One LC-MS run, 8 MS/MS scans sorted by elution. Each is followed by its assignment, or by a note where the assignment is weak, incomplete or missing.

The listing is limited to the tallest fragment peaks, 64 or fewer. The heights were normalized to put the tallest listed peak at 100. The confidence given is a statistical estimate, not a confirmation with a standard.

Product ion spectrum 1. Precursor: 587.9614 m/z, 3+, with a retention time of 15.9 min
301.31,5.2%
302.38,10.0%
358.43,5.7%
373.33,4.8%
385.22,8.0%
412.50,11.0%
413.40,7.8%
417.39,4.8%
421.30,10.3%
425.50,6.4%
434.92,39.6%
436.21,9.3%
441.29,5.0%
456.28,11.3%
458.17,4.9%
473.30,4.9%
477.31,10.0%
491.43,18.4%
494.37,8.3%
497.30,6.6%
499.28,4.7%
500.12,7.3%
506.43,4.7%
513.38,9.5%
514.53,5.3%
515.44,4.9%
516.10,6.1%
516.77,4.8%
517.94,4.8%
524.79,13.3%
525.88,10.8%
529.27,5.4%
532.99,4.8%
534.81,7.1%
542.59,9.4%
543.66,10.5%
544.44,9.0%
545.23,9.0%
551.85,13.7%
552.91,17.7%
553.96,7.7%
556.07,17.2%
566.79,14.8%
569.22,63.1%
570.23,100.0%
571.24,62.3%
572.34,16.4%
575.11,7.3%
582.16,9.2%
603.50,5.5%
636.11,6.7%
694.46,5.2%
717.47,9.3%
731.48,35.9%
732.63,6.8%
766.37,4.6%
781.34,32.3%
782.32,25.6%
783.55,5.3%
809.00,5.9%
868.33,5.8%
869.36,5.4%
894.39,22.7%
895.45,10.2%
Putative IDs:
1. RPVSYQHLSNSM(+15.99)AQK (very likely)
Molecular formula: C74H120N24O24S; Species: Homo sapiens
Labelled peaks:
* 434.92 = b7++
* 731.48 = b6+
* 781.34 = y7+
* 894.39 = y8+
* 491.43 = b8++
* 895.45 = y8+ isotope
* 302.38 = b5++
* 582.16 = precursor-H2O+++
* 534.81 = b9++
* 732.63 = b6+ isotope
* 868.33 = b7+
* 603.50 = b5+
* 694.46 = y6+

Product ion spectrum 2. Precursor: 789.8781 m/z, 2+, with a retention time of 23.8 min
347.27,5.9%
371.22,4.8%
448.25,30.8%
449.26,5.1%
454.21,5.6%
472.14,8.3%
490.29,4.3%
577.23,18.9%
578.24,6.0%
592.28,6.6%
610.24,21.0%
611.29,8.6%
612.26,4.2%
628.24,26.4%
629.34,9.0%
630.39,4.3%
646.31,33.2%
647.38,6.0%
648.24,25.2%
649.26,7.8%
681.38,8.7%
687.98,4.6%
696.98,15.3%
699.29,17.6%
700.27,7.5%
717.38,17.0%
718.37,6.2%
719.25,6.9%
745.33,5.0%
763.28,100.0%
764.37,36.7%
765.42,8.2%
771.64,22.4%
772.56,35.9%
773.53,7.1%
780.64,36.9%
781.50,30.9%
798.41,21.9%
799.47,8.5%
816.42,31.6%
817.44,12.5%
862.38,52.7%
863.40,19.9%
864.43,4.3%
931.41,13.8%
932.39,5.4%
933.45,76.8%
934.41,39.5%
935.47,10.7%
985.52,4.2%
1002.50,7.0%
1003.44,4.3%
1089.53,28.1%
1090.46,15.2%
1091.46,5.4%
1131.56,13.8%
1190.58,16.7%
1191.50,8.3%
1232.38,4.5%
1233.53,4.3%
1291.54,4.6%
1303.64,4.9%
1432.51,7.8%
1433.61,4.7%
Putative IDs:
1. AEGMGAM(+15.99)VEAGGLLEK (likely)
2. AEGM(+15.99)GAMVEAGGLLEK (long shot)
Species: Homo sapiens
Labelled peaks (first sequence):
* 763.28 = b8+
* 780.64 = precursor-H2O++
* 764.37 = b8+ isotope
* 646.31 = b7-H2O+
* 816.42 = y8+
* 798.41 = y8-H2O+
* 1190.58 = y12+ or b13+
* 817.44 = y8+ isotope
* 799.47 = y8-H2O+ isotope
* 1432.51 = b15+
* 1002.50 = b11-H2O+
* 647.38 = b7-H2O+ isotope
* 1433.61 = b15+ isotope
* 1003.44 = b11-H2O+ isotope

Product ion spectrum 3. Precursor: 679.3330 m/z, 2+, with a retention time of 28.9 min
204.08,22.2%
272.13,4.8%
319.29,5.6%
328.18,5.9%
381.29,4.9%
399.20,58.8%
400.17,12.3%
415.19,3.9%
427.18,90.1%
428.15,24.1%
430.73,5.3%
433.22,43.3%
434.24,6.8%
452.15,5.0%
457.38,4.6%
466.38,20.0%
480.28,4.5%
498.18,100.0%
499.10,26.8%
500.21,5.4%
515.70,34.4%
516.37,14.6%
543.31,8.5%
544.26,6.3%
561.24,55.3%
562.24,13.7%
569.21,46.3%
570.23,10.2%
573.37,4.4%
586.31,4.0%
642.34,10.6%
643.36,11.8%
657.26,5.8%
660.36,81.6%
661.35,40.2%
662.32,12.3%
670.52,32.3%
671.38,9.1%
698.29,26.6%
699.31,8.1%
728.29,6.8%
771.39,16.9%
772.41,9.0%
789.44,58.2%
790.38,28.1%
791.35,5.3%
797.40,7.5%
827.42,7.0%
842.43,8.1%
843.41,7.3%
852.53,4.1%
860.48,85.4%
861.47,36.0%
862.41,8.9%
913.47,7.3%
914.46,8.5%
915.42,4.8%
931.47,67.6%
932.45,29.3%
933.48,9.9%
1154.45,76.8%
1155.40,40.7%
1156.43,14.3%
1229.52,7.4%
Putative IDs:
1. (-17.03)-QTDVAAEVKNDGK (near certain)
Molecular formula: C56H92N16O23; Species: Homo sapiens
Labelled peaks:
* 498.18 = b5+
* 427.18 = b4+
* 860.48 = y8+
* 660.36 = y6+
* 1154.45 = b11+
* 931.47 = y9+
* 399.20 = a4+
* 789.44 = y7+
* 561.24 = y5+
* 569.21 = b6+
* 433.22 = y4+
* 1155.40 = b11+ isotope
* 661.35 = y6+ isotope
* 861.47 = y8+ isotope
* 515.70 = y10++
* 670.52 = precursor-H2O++
* 932.45 = y9+ isotope
* 790.38 = y7+ isotope
* 499.10 = b5+ isotope
* 698.29 = b7+
* 428.15 = b4+ isotope
* 204.08 = y2+
* 466.38 = y9++
* 771.39 = y7-H2O+
* 562.24 = y5+ isotope
* 643.36 = y6-NH3+
* 642.34 = y6-H2O+
* 570.23 = b6+ isotope
* 914.46 = y9-NH3+
* 543.31 = y5-H2O+
* 699.31 = b7+ isotope
* 842.43 = y8-H2O+
* 797.40 = b8+
* 1229.52 = y12-NH3+
* 913.47 = y9-H2O+
* 434.24 = y4+ isotope
* 328.18 = b3+
* 319.29 = y3+
* 430.73 = y8++
* 915.42 = y9-NH3+ isotope
* 457.38 = y9-H2O++
* 480.28 = b5-H2O+
* 573.37 = y11++
* 415.19 = y4-H2O+

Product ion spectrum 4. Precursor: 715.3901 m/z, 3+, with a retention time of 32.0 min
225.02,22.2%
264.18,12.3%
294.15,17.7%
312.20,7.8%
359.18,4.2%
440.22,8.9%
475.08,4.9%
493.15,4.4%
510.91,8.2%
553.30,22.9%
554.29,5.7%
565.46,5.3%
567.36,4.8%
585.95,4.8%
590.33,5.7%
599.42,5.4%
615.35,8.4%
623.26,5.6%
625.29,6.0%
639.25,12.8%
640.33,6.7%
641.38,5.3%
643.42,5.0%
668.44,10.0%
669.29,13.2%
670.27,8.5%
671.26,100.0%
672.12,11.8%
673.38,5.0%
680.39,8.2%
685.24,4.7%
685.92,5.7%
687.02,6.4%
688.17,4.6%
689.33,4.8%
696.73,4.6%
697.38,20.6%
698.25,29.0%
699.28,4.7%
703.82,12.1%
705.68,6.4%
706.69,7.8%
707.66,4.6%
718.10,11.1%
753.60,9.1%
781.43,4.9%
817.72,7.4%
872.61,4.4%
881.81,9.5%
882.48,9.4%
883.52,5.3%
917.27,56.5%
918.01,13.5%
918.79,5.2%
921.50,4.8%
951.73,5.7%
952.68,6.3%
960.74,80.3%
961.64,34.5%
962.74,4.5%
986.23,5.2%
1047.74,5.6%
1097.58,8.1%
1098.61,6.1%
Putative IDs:
1. SHSAQQPVLVSQTLDIHKR (near certain)
Molecular formula: C92H154N30O29; Species: Homo sapiens
Labelled peaks:
* 960.74 = y17++
* 917.27 = y16++
* 553.30 = y4+
* 225.02 = b2+
* 294.15 = b3-H2O+
* 639.25 = b6+
* 668.44 = y5+
* 881.81 = y15++
* 882.48 = y7+
* 753.60 = y13++
* 440.22 = y3+
* 1097.58 = y9+
* 312.20 = b3+
* 640.33 = b6+ isotope
* 1098.61 = y9+ isotope
* 554.29 = y4+ isotope
* 883.52 = y7+ isotope
* 781.43 = y6+
* 921.50 = b17++
* 493.15 = b5-H2O+

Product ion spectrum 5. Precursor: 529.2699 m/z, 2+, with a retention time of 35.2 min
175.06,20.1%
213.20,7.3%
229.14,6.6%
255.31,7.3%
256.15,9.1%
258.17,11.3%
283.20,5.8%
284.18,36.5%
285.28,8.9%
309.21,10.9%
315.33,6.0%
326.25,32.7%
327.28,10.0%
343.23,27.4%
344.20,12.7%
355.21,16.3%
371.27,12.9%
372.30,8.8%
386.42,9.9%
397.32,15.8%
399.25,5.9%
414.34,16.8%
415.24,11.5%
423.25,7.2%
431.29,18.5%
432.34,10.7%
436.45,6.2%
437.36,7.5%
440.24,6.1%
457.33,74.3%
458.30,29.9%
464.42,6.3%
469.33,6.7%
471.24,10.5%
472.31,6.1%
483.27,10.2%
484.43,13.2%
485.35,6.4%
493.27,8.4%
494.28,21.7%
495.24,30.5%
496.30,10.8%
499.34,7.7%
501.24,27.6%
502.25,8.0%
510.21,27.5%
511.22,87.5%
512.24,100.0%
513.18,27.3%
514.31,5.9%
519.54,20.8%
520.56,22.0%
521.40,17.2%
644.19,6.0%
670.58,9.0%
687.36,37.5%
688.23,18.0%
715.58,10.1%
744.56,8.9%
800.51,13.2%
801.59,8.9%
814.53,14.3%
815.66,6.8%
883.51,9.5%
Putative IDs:
1. WRADPWAR (very likely)
Molecular formula: C49H68N16O11; Species: Homo sapiens
Labelled peaks:
* 512.24 = b4-NH3+ or y4-NH3+
* 511.22 = b4-H2O+
* 326.25 = b2-NH3+
* 343.23 = b2+
* 520.56 = precursor-H2O++
* 175.06 = y1+
* 414.34 = b3+
* 397.32 = b3-NH3+
* 715.58 = y6+
* 386.42 = a3+
* 883.51 = b7+
* 229.14 = y2-NH3+
* 436.45 = y7++
* 644.19 = y5+
* 315.33 = a2+

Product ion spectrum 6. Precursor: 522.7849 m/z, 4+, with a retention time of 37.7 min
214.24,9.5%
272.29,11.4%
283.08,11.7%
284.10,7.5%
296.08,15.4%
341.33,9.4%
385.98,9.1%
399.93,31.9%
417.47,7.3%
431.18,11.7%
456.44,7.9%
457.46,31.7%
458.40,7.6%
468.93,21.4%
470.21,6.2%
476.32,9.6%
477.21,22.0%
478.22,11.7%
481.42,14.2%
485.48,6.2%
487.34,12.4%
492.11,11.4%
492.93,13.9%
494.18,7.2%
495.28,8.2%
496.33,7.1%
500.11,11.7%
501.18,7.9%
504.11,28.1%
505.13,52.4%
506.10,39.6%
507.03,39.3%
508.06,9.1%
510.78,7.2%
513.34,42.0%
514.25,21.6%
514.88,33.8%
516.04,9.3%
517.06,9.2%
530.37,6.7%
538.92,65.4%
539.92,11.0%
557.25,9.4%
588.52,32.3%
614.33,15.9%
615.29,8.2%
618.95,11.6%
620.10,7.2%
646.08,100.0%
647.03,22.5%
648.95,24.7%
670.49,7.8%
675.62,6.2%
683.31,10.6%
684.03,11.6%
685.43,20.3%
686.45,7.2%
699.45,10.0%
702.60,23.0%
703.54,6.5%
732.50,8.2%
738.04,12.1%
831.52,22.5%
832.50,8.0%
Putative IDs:
1. LKSSVVALDVDQPGANYRR (near certain)
Molecular formula: C90H150N28O29; Species: Homo sapiens
Labelled peaks:
* 646.08 = y11++
* 538.92 = y9++
* 588.52 = y10++
* 399.93 = b8++
* 457.46 = b9++
* 702.60 = y12++
* 477.21 = y3-NH3+
* 685.43 = b7+
* 614.33 = b6+
* 481.42 = y8++
* 738.04 = y13++
* 476.32 = y3-H2O+
* 214.24 = a2+
* 615.29 = b6+ isotope
* 417.47 = y7++
* 686.45 = b7+ isotope
* 494.18 = y3+

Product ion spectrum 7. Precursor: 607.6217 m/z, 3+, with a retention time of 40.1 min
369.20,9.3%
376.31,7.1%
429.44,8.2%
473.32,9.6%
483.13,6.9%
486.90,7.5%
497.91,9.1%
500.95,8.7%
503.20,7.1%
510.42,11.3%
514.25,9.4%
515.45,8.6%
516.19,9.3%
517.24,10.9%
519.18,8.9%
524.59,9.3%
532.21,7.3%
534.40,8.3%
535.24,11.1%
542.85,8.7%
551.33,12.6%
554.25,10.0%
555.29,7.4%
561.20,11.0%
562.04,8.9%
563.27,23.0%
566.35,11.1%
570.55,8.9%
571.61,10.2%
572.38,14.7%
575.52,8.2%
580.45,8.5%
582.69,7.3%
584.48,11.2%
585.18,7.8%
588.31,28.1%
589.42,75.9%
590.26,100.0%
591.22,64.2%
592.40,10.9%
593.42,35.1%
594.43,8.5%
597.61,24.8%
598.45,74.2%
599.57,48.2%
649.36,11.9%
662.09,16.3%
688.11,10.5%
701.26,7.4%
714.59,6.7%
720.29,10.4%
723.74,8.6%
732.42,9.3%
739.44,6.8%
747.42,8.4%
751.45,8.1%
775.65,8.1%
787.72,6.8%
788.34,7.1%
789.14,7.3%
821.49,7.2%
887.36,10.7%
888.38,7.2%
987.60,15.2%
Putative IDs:
1. NQDTEDALLTADSAQTK (very likely)
Molecular formula: C73H121N21O33; Species: Homo sapiens
Labelled peaks:
* 588.31 = b5+
* 649.36 = y6+
* 517.24 = y5-NH3+
* 887.36 = b8+
* 688.11 = b13++
* 720.29 = y7+
* 524.59 = y10++
* 732.42 = y14++
* 500.95 = b9++
* 534.40 = y5+
* 888.38 = b8+ isotope
* 821.49 = y8+
* 376.31 = y3+

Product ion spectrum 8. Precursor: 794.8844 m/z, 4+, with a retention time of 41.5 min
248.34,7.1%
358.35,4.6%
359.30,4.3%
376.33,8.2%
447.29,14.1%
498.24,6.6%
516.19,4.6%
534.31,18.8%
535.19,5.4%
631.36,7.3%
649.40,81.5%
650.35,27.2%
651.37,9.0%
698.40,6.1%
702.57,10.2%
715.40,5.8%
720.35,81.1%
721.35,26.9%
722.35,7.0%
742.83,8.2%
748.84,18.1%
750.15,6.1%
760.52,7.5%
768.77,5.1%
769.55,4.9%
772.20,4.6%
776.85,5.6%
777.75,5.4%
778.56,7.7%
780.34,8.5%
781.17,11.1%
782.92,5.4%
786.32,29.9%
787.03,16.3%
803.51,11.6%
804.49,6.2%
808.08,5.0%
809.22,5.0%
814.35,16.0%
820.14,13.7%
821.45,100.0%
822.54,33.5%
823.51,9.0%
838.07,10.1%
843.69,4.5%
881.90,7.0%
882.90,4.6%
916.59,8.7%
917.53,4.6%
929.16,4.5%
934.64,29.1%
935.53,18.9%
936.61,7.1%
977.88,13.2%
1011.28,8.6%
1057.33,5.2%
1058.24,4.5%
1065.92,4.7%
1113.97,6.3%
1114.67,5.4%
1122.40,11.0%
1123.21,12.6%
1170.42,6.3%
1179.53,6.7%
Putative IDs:
1. QTDVAAEVKNDGKNQDTEDALLTADSAQTK (very likely)
Molecular formula: C129H214N38O55; Species: Homo sapiens
Labelled peaks:
* 821.45 = y8+
* 649.40 = y6+
* 720.35 = y7+
* 822.54 = y8+ isotope
* 934.64 = y9+ or b27+++
* 650.35 = y6+ isotope
* 721.35 = y7+ isotope
* 534.31 = y5+
* 814.35 = b8+
* 447.29 = y4+
* 820.14 = b23+++
* 803.51 = y8-H2O+
* 1122.40 = b21++
* 916.59 = y9-H2O+
* 376.33 = y3+
* 631.36 = y6-H2O+
* 498.24 = b5-NH3+
* 698.40 = b7-NH3+
* 715.40 = b7+
* 535.19 = y5+ isotope

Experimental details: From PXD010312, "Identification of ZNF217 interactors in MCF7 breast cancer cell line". The origin of the sample is Homo sapiens. The study identifies chromatin-bound protein interactors of the transcription factor ZNF217 in the MCF7 breast cancer cell line using RIME (rapid immunoprecipitation mass spectrometry of endogenous proteins). MCF7 cells crosslinked and processed for RIME; immunoprecipitation with anti-ZNF217 antibody (Abcam ab48133), on-bead digestion, LC-MS/MS on LTQ Orbitrap. Recorded for this sample: strain: MCF7; material: cells; treatment: pull-down with anti-ZNF217 antibody (RIME). The proteins underwent trypsin digestion. Measured on LTQ Orbitrap (CID). Fragments were measured at unit resolution, so match them within 0.5 m/z.